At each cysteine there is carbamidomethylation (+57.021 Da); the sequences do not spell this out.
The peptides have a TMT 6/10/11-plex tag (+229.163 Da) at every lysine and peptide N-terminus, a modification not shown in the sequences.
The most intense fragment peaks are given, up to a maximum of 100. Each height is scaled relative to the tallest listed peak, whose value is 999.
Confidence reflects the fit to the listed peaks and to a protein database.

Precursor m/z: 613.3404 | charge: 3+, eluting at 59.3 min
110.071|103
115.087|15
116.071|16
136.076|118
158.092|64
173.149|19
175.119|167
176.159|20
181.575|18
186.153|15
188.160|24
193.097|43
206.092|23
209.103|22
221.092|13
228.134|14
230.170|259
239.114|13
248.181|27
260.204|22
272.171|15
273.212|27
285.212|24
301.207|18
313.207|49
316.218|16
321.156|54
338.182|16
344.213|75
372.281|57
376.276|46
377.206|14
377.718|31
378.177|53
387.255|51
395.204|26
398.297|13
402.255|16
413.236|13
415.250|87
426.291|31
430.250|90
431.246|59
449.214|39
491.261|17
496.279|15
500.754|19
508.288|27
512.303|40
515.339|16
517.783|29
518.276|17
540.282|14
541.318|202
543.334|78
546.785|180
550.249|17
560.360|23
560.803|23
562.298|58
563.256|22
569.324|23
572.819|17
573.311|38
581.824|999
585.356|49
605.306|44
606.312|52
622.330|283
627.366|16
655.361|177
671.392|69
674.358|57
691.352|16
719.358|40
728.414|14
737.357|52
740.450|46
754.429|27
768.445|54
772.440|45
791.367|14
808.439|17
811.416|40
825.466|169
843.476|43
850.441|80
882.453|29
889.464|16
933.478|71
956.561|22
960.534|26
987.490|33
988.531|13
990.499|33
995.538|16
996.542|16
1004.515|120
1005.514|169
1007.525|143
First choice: AELQTALAHTQQAAR
Match confidence: 99%
Modifications: only the fixed ones
Calculated mass: 1837.0009 Da
Mass error: -0.8 ppm
Cleavages seen: 11 of 14
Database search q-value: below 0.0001
Stretches of unproven order: Q11-A14
Annotation:
ion	m/z
whole tag	230.17
b6-H2O	825.47
y1	175.12
H immonium	110.07
b2	430.25
b3	543.33
b4	671.39
y1-NH3	158.09
y6	674.36
b5	772.44
b6	843.48
y7	811.42
y5	573.31
y8	882.45
a1	273.21
b5-H2O	754.43
b7	956.56
b1	301.21
y9 M+1	996.54
a2	402.26
a3	515.34
y9	995.54
Further peaks fit a co-eluting peptide: M[Oxidation]LDNLGYR, charge 2, m/z 613.82; its peaks: y2 338.18, y3 395.20, y4 508.29, y5 622.33, b4 719.36, y6 737.36, y7 850.44, b6 889.46

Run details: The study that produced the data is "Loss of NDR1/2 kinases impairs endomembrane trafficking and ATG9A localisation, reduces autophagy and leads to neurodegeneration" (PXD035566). This sample is of Mus musculus origin. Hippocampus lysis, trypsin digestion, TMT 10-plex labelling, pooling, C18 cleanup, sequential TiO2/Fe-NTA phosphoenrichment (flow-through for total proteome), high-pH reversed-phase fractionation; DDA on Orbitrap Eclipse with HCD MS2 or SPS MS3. Sample details: strain: C57BL/6J background; material: hippocampus; time: postnatal day 20; extract: total proteome (phospho-enrichment flow-through), high-pH reversed-phase fraction; tmt mix: 5 control and 5 Ndr1/2 double knockout hippocampi; fraction: high-pH fraction 4. The protease used was trypsin. Acquired on Orbitrap Eclipse with HCD.